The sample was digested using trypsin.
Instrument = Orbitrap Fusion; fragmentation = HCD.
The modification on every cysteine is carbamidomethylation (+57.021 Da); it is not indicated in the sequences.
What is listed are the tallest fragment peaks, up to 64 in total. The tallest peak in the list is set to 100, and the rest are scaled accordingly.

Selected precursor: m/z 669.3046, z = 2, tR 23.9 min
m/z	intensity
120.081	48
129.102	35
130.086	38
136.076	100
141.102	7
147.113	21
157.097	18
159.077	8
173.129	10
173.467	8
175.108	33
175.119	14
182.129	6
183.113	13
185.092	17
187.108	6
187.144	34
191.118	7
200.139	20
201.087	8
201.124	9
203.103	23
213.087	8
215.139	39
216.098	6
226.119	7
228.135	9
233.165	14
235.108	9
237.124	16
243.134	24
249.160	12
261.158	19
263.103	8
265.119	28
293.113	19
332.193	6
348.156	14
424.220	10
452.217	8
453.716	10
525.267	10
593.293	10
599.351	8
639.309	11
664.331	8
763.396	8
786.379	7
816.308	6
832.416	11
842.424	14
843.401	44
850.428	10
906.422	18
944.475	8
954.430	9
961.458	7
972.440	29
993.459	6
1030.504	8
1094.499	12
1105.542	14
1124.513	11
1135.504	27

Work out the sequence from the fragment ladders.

The precursor at m/z 669.3046 with charge 2+ has a neutral mass of 1336.595 Da.

From a start of water plus a proton (19.018), the y ions read from the C-terminal end:
y1 147.113: +128.095 = K
y2 261.158: +114.045 = N
y3 424.220: +163.062 = Y
y4 525.267: +101.047 = T
y5 639.309: +114.042 = N
y6 786.379: +147.070 = F
y7 843.401: +57.022 = G
y8 972.440: +129.039 = E
y9 1135.504: +163.064 = Y
From the final y ion to the whole peptide (MH+): 202.10 = a mass that would fit T + T

Sequence with mass gaps: <202.10>YEGFNTYNK.

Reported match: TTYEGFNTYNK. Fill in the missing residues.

TT accounts for the 202.10 gap (calc. 202.095).
Its calculated mass is 1336.594 Da, and the precursor gives 1336.595.

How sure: 0.99
Explained peaks: 120.081 (imm(F)), 129.102 (y1-18), 130.086 (y1-17), 136.076 (imm(Y)), 147.113 (y1), 175.108 (a2), 185.092 (b2-18), 203.103 (b2), 216.098 (int(NT)), 237.124 (int(TY-28)), 261.158 (y2), 265.119 (int(TY)), 293.113 (int(YE)), 348.156 (b3-18), 424.220 (y3), 525.267 (y4), 639.309 (y5), 786.379 (y6), 843.401 (y7), 954.430 (y8-18), 972.440 (y8), 1135.504 (y9)